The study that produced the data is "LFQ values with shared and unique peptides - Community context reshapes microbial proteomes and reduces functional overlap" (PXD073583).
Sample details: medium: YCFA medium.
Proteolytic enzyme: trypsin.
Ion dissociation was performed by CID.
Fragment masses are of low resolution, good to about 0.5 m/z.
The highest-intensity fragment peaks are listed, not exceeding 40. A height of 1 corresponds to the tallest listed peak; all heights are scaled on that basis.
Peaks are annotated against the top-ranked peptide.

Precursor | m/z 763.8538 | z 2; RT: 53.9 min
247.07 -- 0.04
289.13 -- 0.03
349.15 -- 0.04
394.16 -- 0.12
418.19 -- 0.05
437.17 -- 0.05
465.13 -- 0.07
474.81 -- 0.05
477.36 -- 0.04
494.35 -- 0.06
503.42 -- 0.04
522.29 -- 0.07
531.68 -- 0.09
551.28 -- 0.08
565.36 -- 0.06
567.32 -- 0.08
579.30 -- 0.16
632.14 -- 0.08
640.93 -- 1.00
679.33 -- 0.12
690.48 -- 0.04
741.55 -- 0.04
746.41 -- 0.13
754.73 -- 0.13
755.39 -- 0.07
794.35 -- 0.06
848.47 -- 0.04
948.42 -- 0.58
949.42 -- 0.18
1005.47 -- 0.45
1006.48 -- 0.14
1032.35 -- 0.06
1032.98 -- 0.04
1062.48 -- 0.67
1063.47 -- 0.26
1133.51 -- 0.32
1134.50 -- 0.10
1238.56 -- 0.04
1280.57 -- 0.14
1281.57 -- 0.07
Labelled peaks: 247.07 b2+, 289.13 y2+, 394.16 b3+, 418.19 y3+, 437.17 a4+, 465.13 b4+, 474.81 y8++, 503.42 y9++, 522.29 b5+, 531.68 y10++, 551.28 a6+, 565.36 y4+, 567.32 y11++, 579.30 b6+, 640.93 y12++, 679.33 y5+, 690.48 y13++, 754.73 p-H2O++, 794.35 y6+, 848.47 b9+, 948.42 y8+, 949.42 y8+ isotope, 1005.47 y9+, 1006.48 y9+ isotope, 1062.48 y10+, 1063.47 y10+ isotope, 1133.51 y11+, 1134.50 y11+ isotope, 1238.56 b12+, 1280.57 y12+, 1281.57 y12+ isotope
Top candidate: FVFAGGPGDNFENR
ID confidence: firm, 99%
Calculated monoisotopic mass: 1525.6950 Da | Precursor error: -1.3 ppm | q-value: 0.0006 | Source protein: Diguanylate cyclase (GGDEF) domain-containing protein (SAMN02745229_01050, A0A1M5WKE3) | Position in protein: 134-147 | Species: Butyrivibrio fibrisolvens | Precursor neutral mass: 1525.693 Da